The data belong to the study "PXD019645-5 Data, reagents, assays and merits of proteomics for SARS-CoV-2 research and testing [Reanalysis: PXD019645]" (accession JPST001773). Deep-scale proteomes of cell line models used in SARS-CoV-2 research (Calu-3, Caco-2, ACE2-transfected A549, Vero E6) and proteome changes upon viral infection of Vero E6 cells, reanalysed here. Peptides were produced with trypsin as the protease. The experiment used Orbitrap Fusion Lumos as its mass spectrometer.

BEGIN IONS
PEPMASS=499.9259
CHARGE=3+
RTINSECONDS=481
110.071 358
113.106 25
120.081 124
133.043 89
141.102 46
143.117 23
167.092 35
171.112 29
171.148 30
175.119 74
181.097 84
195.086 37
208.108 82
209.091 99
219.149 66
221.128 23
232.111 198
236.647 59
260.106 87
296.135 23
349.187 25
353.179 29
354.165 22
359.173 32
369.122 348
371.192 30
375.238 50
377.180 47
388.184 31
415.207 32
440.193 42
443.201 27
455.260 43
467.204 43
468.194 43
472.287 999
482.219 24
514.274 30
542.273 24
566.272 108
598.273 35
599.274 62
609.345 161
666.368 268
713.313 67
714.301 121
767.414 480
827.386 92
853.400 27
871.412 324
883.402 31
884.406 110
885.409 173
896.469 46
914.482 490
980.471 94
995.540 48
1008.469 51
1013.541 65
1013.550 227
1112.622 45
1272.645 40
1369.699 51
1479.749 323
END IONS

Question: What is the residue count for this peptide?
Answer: The peptide has 13 residues.

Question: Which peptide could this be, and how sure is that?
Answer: QPC(cam)VVFTGHPSLR
Confidence: very strong
Next best: none

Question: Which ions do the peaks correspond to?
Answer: {"y4": 472.287, "y8": 914.482, "y7": 767.414, "imm H": 110.071, "b3-NH3": 369.122, "b8-H2O": 871.412, "y6": 666.368, "y9": 1013.550, "internal C(cam)V-CO": 232.111, "y5": 609.345, "imm F": 120.081, "b5-H2O": 566.272, "b2-NH3": 209.091, "imm C(cam)": 133.043, "internal C(cam)V": 260.106, "b2-H2O": 208.108, "y1": 175.119, "y4++": 236.647, "y12": 1369.699, "b9-H2O": 1008.469, "y3": 375.238, "y9-H2O": 995.540, "y8-H2O": 896.469, "y10": 1112.622, "b4-NH3": 468.194, "b4-H2O": 467.204, "y4-NH3": 455.260, "y11": 1272.645, "internal GH": 195.086, "internal GH-CO": 167.092, "internal C(cam)VV": 359.173, "internal FTGH": 443.201, "internal TGH": 296.135}